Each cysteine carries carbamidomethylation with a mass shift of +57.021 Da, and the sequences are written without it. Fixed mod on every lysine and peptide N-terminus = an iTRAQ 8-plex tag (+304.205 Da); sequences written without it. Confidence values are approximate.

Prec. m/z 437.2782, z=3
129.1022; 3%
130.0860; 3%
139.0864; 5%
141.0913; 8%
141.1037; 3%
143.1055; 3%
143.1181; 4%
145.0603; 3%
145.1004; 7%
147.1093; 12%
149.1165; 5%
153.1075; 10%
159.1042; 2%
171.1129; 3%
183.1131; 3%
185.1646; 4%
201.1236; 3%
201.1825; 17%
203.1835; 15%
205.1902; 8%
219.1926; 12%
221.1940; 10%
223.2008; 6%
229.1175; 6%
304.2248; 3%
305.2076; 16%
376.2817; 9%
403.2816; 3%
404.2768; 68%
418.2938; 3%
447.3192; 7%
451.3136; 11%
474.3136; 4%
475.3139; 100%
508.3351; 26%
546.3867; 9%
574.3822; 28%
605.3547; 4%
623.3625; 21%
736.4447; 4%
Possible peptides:
1. VAVLDGK 0.99
Modified residues: only the fixed ones | Precursor error: -7.5 ppm | Matched intensity: 68% | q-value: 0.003
Marked peaks:
451.3136 → y(1)
508.3351 → y(2)
623.3625 → y(3)
736.4447 → y(4)
404.2768 → b(1)
475.3139 → b(2)
574.3822 → b(3)
605.3547 → y(3)-H2O
376.2817 → a(1)
447.3192 → a(2)
546.3867 → a(3)
143.1181 → internal-AV-CO
171.1129 → internal-AV
201.1236 → internal-LD-CO
229.1175 → internal-LD
305.2076 → whole tag

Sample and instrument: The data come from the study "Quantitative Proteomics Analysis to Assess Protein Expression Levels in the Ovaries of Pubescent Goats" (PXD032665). In terms of species, the sample is from Capra hircus. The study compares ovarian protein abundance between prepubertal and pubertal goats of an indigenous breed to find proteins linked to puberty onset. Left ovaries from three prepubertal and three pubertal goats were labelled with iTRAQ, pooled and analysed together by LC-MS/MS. Conditions of this sample: strain: Anhui white goat; material: ovary; itraq mix: prepubertal and pubertal ovaries. Peptides were generated by digestion with trypsin. Measured on Q Exactive HF.